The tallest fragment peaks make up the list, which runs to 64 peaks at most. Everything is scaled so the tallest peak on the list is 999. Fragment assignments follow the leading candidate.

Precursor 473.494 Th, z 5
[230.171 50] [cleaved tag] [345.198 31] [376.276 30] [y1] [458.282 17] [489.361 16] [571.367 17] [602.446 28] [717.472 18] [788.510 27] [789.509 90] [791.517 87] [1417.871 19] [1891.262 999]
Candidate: (+229.16)-QFLFRPHHIQK(+229.16)PK(+229.16)
Assignment confidence: 0.60

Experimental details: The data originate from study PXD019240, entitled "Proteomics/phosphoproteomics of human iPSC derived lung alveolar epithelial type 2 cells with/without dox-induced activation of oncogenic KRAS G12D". The material is from Homo sapiens. Sample details: strain: iPSC line with NKX2-1 GFP and SFTPC tdTomato reporters; material: iPSC-derived alveolar epithelial type 2 cells; genotype: doxycycline-inducible KRAS G12D in AAVS1; extract: whole proteome; tmt mix: doxycycline vs vehicle. Protease for the digest: trypsin. For these measurements the instrument was Q Exactive HF-X. These are deconvoluted peaks, so an ion of higher charge, the precursor included, can appear at its 1+ m/z.